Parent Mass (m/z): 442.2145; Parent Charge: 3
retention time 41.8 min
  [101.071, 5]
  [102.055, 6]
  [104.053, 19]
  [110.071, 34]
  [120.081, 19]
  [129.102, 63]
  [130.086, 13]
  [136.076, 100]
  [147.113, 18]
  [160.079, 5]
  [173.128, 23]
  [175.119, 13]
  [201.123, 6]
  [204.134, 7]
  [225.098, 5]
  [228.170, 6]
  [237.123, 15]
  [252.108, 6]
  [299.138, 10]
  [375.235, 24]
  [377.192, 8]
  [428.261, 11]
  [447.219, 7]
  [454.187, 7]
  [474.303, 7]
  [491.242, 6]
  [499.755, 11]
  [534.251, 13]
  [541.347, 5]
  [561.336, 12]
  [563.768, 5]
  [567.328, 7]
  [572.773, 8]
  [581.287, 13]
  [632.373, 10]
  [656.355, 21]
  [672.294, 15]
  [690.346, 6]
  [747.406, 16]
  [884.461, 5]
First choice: YYNHDASVSLR - 99%
Monoisotopic mass: 1323.6208 Da; Observed mass: 1323.622 Da
Matched peaks:
  [101.071, 5] (unassigned)
  [102.055, 6] (unassigned)
  [104.053, 19] (unassigned)
  [110.071, 34] (imm(H))
  [120.081, 19] (unassigned)
  [129.102, 63] (unassigned)
  [130.086, 13] (unassigned)
  [136.076, 100] (imm(Y))
  [147.113, 18] (unassigned)
  [160.079, 5] (unassigned)
  [173.128, 23] (int(SL-CO))
  [175.119, 13] (y(1))
  [201.123, 6] (int(SL))
  [204.134, 7] (unassigned)
  [225.098, 5] (unassigned)
  [228.170, 6] (unassigned)
  [237.123, 15] (unassigned)
  [252.108, 6] (int(NH))
  [299.138, 10] (a(2))
  [375.235, 24] (y(3))
  [377.192, 8] (unassigned)
  [428.261, 11] (unassigned)
  [447.219, 7] (unassigned)
  [454.187, 7] (unassigned)
  [474.303, 7] (y(4))
  [491.242, 6] (y(9)-NH3(2+))
  [499.755, 11] (y(9)(2+))
  [534.251, 13] (unassigned)
  [541.347, 5] (unassigned)
  [561.336, 12] (y(5))
  [563.768, 5] (unassigned)
  [567.328, 7] (unassigned)
  [572.773, 8] (y(10)-NH3(2+))
  [581.287, 13] (y(10)(2+))
  [632.373, 10] (y(6))
  [656.355, 21] (unassigned)
  [672.294, 15] (unassigned)
  [690.346, 6] (unassigned)
  [747.406, 16] (y(7))
  [884.461, 5] (y(8))

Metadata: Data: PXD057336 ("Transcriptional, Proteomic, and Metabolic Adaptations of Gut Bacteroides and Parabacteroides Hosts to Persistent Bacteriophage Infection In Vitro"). Enzyme: trypsin. Run on Orbitrap Exploris 480, fragmented with HCD.